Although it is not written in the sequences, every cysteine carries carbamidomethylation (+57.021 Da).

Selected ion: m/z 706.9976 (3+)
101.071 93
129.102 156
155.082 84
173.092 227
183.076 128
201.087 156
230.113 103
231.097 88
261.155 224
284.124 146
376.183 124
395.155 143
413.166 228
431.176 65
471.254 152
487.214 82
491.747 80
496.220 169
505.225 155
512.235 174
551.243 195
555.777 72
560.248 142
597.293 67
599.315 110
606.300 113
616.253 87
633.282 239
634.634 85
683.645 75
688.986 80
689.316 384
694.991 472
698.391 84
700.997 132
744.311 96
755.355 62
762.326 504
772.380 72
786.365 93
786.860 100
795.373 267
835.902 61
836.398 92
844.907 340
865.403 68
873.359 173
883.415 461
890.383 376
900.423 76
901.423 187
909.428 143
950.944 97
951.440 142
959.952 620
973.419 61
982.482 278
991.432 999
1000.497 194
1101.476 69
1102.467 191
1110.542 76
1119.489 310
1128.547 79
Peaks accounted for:
imm Q 101.071
y1-H2O 129.102
a2 173.092
b2-H2O 183.076
b2 201.087
internal QT 230.113
internal TE 231.097
y2 261.155
b3-H2O 284.124
y3 376.183
b4-H2O 413.166
b4 431.176
internal VKDQ 471.254
y4-H2O 487.214
b9-H2O++ 491.747
y8++ 496.220
y4 505.225
b5-H2O 512.235
y9-H2O++ 551.243
b10-H2O++ 555.777
y9++ 560.248
b11-H2O++ 606.300
y5-NH3 616.253
y5 633.282
parent-H2O+++ 700.997
y6-H2O 744.311
b7-H2O 755.355
y6 762.326
y13-H2O++ 786.365
y13-NH3++ 786.860
y13++ 795.373
y14-H2O++ 835.902
y14-NH3++ 836.398
y14++ 844.907
y7-NH3 873.359
b8-H2O 883.415
y7 890.383
y15-H2O++ 900.423
b8 901.423
y15++ 909.428
y16-H2O++ 950.944
y16-NH3++ 951.440
y16++ 959.952
y8-H2O 973.419
b9-H2O 982.482
y8 991.432
b9 1000.497
y9-H2O 1101.476
y9-NH3 1102.467
b10-H2O 1110.542
y9 1119.489
b10 1128.547
Rank 1: EATEVKDQVQTQEQEDNK
P(correct): 0.99
Modifications: none
Error: -0.1 ppm
Intensity explained: 85%
Bond coverage: 13 of 17
Observed mass: 2117.971 Da

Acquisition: Experimental condition: run type: standard. Fragmentation: HCD. No biological sample was used; the peptides were synthesised.